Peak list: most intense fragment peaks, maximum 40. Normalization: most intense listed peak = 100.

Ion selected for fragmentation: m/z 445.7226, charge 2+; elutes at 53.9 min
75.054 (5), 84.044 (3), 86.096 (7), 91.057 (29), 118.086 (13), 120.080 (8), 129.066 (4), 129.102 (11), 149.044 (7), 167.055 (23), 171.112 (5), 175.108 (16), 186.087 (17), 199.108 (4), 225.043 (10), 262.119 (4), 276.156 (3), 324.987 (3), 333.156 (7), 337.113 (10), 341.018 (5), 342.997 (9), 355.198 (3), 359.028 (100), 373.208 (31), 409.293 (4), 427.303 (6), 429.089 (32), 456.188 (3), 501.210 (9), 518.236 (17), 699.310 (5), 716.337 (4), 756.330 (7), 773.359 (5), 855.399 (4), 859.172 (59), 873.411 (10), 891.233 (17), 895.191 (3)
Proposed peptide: GQFNAPTGV
How sure: 99%
PTMs: none
Monoisotopic mass: 889.4294 Da
Matched intensity: 28%
Backbone bonds with an ion: 6 of 8
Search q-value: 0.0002
Annotation: imm Q-17 84.044, y1 118.086, imm F 120.080, y2 175.108, b2 186.087, y3 276.156, b3 333.156, y4-18 355.198, y4 373.208, b5-17 501.210, b5 518.236, b7-17 699.310, b7 716.337, b8-17 756.330, b8 773.359

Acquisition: Organism: Homo sapiens. Enzyme field: none; sample not digested. The measurements were made on Orbitrap Fusion.